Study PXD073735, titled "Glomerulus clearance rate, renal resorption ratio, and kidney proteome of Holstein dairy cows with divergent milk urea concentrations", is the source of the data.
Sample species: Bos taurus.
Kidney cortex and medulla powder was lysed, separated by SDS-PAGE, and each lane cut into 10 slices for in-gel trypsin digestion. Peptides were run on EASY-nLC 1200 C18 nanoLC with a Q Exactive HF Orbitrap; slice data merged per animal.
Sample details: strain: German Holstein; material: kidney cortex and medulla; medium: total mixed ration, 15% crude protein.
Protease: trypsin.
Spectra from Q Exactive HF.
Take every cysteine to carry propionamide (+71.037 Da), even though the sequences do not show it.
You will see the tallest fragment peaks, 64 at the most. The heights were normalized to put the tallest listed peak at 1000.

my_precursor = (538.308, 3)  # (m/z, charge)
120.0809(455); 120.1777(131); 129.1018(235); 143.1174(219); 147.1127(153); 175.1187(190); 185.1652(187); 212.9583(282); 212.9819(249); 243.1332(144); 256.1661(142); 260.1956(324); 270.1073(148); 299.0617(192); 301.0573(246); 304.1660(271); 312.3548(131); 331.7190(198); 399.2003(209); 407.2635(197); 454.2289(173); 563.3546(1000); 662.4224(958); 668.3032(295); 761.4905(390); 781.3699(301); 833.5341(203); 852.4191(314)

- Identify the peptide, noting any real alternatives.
  AAQQPDGLAVVGVFLK
Probability correct: 0.99
Other possibilities: n/a

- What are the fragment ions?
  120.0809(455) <imm F>; 120.1777(131) <n/a>; 129.1018(235) <y1-H2O>; 143.1174(219) <n/a>; 147.1127(153) <y1>; 175.1187(190) <n/a>; 185.1652(187) <n/a>; 212.9583(282) <n/a>; 212.9819(249) <n/a>; 243.1332(144) <n/a>; 256.1661(142) <internal VVG>; 260.1956(324) <y2>; 270.1073(148) <internal PDG>; 299.0617(192) <n/a>; 301.0573(246) <n/a>; 304.1660(271) <internal GVF>; 312.3548(131) <n/a>; 331.7190(198) <y6++>; 399.2003(209) <b4>; 407.2635(197) <y3>; 454.2289(173) <internal PDGLA>; 563.3546(1000) <y5>; 662.4224(958) <y6>; 668.3032(295) <b7>; 761.4905(390) <y7>; 781.3699(301) <b8>; 833.5341(203) <n/a>; 852.4191(314) <b9>

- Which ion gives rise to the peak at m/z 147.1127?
  m/z 147.1127 is labelled y1, which refers to the last residue (K), charge 1+.